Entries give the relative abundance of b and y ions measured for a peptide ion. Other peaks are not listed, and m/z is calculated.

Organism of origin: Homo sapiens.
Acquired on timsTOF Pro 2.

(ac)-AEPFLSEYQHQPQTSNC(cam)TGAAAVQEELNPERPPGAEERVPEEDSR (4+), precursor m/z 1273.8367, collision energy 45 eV
mz: 114.0550; height: 788; assignment: b1 | mz: 262.1510; height: 1000; assignment: y2 | mz: 340.1503; height: 331; assignment: b3 | mz: 487.2187; height: 585; assignment: b4
mz: 494.2463; height: 153; assignment: y8^2 | mz: 506.2205; height: 390; assignment: y4 | mz: 558.7676; height: 585; assignment: y9^2 | mz: 600.3028; height: 704; assignment: b5
mz: 623.2889; height: 415; assignment: y10^2 | mz: 687.3182; height: 466; assignment: y12^2 | mz: 687.3348; height: 203; assignment: b6 | mz: 732.3159; height: 390; assignment: y6
mz: 735.3384; height: 339; assignment: b12^2 | mz: 784.3710; height: 576; assignment: y14^2 | mz: 799.3677; height: 534; assignment: b13^2 | mz: 831.3843; height: 407; assignment: y7
mz: 975.4692; height: 695; assignment: y17^2 | mz: 987.4854; height: 313; assignment: y8 | mz: 1030.4443; height: 424; assignment: b17^2 | mz: 1116.5280; height: 169; assignment: y9
mz: 1153.5540; height: 568; assignment: y20^2 | mz: 1244.5582; height: 356; assignment: b10 | mz: 1245.5706; height: 110; assignment: y10 | mz: 1282.1046; height: 576; assignment: y22^2
mz: 1316.6077; height: 475; assignment: y11 | mz: 1329.5981; height: 669; assignment: b24^2 | mz: 1367.1573; height: 593; assignment: y24^2 | mz: 1372.6168; height: 424; assignment: b11
mz: 1373.6292; height: 186; assignment: y12 | mz: 1402.6759; height: 483; assignment: y25^2 | mz: 1438.1945; height: 322; assignment: y26^2 | mz: 1458.6407; height: 763; assignment: b26^2
mz: 1469.6696; height: 85; assignment: b12 | mz: 1567.7347; height: 542; assignment: y14 | mz: 1698.7759; height: 407; assignment: b14 | mz: 1748.3057; height: 695; assignment: y32^2
mz: 1763.3024; height: 153; assignment: b31^2 | mz: 1785.8079; height: 186; assignment: b15 | mz: 1852.8784; height: 153; assignment: y16 | mz: 1860.8613; height: 246; assignment: y34^2
mz: 1949.9312; height: 229; assignment: y17

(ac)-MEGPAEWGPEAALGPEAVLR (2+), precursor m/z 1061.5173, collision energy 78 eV
mz: 360.1224; height: 509; assignment: b3 | mz: 457.1751; height: 396; assignment: b4 | mz: 458.3085; height: 849; assignment: y4 | mz: 528.2123; height: 1000; assignment: b5
mz: 657.2549; height: 943; assignment: b6 | mz: 741.4254; height: 528; assignment: y7 | mz: 843.3342; height: 887; assignment: b7 | mz: 854.5094; height: 453; assignment: y8
mz: 900.3557; height: 887; assignment: b8 | mz: 1222.6790; height: 642; assignment: y12 | mz: 1279.7004; height: 623; assignment: y13

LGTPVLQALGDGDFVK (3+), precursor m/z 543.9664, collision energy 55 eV
mz: 197.1284; height: 1000; assignment: y3^2 | mz: 393.2496; height: 454; assignment: y3 | mz: 468.2816; height: 195; assignment: b5 | mz: 508.2766; height: 138; assignment: y4
mz: 565.2980; height: 281; assignment: y5 | mz: 581.3657; height: 264; assignment: b6 | mz: 709.4243; height: 316; assignment: b7 | mz: 737.3464; height: 638; assignment: y7
mz: 850.4305; height: 241; assignment: y8